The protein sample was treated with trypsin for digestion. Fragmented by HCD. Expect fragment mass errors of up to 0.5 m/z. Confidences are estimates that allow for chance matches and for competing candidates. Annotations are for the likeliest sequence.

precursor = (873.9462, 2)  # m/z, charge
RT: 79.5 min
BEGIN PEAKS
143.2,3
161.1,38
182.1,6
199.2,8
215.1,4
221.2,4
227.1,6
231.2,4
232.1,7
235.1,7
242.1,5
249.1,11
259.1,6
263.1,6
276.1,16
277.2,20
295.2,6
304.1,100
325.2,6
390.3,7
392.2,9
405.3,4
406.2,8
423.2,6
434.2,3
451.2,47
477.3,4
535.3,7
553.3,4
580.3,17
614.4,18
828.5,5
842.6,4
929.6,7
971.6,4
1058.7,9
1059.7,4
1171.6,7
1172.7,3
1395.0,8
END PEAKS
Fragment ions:
  221.2 a2
  231.2 b2-H2O
  232.1 b2-NH3
  249.1 b2
  477.3 b4
  828.5 y7
  929.6 y8
  1058.7 y9
  1059.7 y9 iso1
  1171.6 y10
  1172.7 y10 iso1
Sequence: FTLDVLETGC[Carbamidomethyl]HVLSR
How sure: 90%
Calculated monoisotopic mass: 1745.8771 Da | Mass error: +0.5 ppm | Cleavages seen: 6 of 14 | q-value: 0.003 | Cleavage: one end was not made by the enzyme | Residues whose order the peaks leave open: F1-T2, L3-D4, G9-R15